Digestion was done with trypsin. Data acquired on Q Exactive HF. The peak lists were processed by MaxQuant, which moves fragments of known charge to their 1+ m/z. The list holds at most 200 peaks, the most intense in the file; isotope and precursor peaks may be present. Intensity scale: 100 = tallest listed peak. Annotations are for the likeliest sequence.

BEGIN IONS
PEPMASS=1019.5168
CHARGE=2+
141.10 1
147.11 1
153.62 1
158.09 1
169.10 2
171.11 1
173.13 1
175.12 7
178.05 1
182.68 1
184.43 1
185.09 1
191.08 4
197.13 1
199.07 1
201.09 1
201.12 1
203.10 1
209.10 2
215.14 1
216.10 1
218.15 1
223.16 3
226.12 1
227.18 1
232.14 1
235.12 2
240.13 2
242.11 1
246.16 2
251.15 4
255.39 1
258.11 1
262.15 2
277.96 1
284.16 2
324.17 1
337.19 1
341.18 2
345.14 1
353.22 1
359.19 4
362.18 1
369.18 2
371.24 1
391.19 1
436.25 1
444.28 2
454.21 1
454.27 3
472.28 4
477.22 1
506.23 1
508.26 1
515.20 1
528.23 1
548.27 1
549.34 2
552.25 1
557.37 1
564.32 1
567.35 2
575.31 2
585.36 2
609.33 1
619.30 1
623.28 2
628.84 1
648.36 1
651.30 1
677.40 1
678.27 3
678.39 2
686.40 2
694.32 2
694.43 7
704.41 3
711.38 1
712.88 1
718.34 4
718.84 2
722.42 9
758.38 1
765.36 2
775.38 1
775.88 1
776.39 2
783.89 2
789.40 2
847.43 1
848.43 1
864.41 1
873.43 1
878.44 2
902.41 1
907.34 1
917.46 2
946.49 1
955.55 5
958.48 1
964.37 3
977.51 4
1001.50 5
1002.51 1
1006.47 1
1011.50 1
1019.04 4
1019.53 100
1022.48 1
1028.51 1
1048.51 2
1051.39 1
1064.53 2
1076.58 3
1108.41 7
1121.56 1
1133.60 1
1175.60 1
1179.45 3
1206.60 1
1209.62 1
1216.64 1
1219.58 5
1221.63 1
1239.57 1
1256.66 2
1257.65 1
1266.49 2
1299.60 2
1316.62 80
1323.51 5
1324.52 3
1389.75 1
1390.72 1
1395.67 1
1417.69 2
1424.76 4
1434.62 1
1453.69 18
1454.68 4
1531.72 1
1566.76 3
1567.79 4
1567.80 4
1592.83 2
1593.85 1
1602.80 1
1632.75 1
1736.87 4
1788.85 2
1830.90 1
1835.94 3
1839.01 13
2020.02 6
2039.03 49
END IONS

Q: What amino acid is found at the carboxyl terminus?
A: R, that is, arginine.

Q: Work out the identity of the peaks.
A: y(1) at 175.12; y(2) at 246.16; y(4) at 477.22; y(5) at 548.27; y(6) at 619.30; y(8) at 789.40; y(10) at 917.46; y(11) at 1048.51; y(13) at 1219.58; y(14) at 1316.62; y(15) at 1453.69; y(16) at 1566.76; y(16)++ at 783.89; y(18) at 1736.87; y(19) at 1835.94; b(2) at 203.10; b(4) at 359.19; b(5) at 472.28; b(6) at 585.36; b(7) at 722.42; b(11) at 1121.56; y(1)-NH3 at 158.09; y(14)-NH3 at 1299.60; y(16)-NH3++ at 775.38; b(2)-H2O at 185.09; b(3)-H2O at 284.16; b(4)-H2O at 341.18; b(5)-H2O at 454.27; b(6)-H2O at 567.35; b(7)-H2O at 704.41; a(5) at 444.28; a(6) at 557.37; a(7) at 694.43; p++ at 1019.53; int(GI) at 171.11; int(TV-CO) at 173.13; int(TV) at 201.12; int(LH-CO) at 223.16; int(IL) at 227.18; int(HP) at 235.12; int(LH) at 251.15; y(16)-NH3++ isotope at 775.88; y(16)-NH3++ 2nd isotope at 776.39; y(15) isotope at 1454.68

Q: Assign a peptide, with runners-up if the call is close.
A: TTVGILHPGNMGAAVAAC[+57.0215]AAR
Conf.: 99%

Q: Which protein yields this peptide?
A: NAD binding domain of 6-phosphogluconate dehydrogenase (SRIMR7_41710, A0ABY3ZEQ2), residues 6 to 26.

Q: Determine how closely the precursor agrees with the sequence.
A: The error is -2.8 ppm, given a calculated m/z of 1019.5197.

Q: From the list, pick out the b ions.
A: b2, b4, b5, b6, b7 and b11.

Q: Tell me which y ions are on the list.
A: y1, y2, y4, y5, y6, y8, y10, y11, y13, y14, y15, y16, y18 and y19.